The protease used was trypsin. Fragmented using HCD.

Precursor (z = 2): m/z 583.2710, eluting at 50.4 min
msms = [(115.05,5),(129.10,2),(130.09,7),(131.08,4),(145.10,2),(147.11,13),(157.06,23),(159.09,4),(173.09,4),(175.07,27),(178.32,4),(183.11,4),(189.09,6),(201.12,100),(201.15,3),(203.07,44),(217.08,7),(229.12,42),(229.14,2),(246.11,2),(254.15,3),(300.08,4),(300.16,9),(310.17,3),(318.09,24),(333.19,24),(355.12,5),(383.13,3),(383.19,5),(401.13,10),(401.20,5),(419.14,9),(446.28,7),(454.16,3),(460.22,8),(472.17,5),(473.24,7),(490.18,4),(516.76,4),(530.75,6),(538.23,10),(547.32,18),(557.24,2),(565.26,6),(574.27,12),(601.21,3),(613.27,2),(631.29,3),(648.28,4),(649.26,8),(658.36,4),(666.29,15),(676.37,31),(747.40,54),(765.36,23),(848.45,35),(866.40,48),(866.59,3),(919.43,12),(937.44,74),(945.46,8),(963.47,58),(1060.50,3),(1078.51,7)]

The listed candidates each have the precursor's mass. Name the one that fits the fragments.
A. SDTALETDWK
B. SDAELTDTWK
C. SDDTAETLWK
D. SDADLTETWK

C; SDDTAETLWK. Matching b and y ions: 5 for A, 5 for B, 13 for C and 5 for D.

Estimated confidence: confident, 99%
Assigned peaks: 963.47 y8, 747.40 y6, 203.07 b2, 848.45 y7, 676.37 y5, 175.07 a2, 333.19 y2, 318.09 b3, 547.32 y4, 147.11 y1, 574.27 precursor-H2O²⁺, 401.13 b4-H2O, 419.14 b4, 945.46 y8-H2O, 446.28 y3, 217.08 DT internal, 473.24 y8-H2O²⁺, 130.09 y1-NH3, 1078.51 y9, 189.09 DT-CO internal, 530.75 y9-H2O²⁺, 472.17 b5-H2O, 173.09 TA internal, 658.36 y5-H2O, 300.08 b3-H2O, 490.18 b5, 159.09 immonium W, 1060.50 y9-H2O, 601.21 b6-H2O, 129.10 y1-H2O, 145.10 TA-CO internal